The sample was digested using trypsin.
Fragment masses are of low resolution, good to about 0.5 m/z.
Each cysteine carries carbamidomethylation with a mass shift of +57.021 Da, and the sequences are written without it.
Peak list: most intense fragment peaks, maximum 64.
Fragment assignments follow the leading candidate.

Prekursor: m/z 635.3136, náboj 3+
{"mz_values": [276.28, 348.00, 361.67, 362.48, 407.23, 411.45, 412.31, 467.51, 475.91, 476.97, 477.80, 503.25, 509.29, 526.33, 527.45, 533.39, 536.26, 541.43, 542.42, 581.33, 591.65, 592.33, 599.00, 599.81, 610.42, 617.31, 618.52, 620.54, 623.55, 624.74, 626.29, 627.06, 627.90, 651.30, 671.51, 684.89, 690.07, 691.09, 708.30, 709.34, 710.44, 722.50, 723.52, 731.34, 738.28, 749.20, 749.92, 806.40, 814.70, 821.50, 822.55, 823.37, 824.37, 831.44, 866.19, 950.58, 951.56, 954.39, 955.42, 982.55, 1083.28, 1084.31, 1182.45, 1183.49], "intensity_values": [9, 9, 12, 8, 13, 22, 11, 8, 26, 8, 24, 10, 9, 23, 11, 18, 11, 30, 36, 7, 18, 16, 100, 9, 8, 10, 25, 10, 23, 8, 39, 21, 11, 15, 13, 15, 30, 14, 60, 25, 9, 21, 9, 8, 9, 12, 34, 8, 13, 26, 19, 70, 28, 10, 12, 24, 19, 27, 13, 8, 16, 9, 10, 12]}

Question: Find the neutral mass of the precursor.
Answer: That works out to 1902.919 Da: (m/z − 1.00728) × 3.

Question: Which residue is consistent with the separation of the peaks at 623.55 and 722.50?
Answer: Gap 98.95: valine (V), residue mass 99.07.

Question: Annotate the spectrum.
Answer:
- y2 +TR, 276.28
- y3 +M, 407.23
- y4 +E, 536.26
- y5 +D, 651.30
- y6 +G, 708.30
- y7 +D, 823.37
- y8 +M, 954.39
- y8^2, 477.80
- y9^2 +E, 542.42
- y10 +V, 1182.45
- y12^2 +PV, 690.07
- b5, 526.33
- b6 +P, 623.55
- b7 +V, 722.50
- b8 +V, 821.50
- b8^2, 411.45
- b9 +E, 950.58
- b9^2, 475.91
- b10^2 +M, 541.43
- b11^2 +D, 599.00
- b13^2 +GD, 684.89
- b5-NH3, 509.29
- b9-NH3^2, 467.51
- b12-H2O^2, 618.52
- b5+i, 527.45
- b6+i, 624.74
- y6+i, 709.34
- b7+i, 723.52
- y7+i, 824.37
- b9+i, 951.56
- y8+i, 955.42

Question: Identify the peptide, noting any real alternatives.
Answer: IKVANPVVEMDGDEMTR (99%)

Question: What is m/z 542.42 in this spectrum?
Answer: m/z 542.42, ion y9^2, the last 9 residues (EMDGDEMTR), charge 2+.

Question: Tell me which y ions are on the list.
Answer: y2, y3, y4, y5, y6, y7, y8, y9, y10 and y12.

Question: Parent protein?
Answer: Isocitrate dehydrogenase [NADP] (Q5QGY7), residues 46 to 62; the same sequence is also encoded elsewhere (other genes: 3).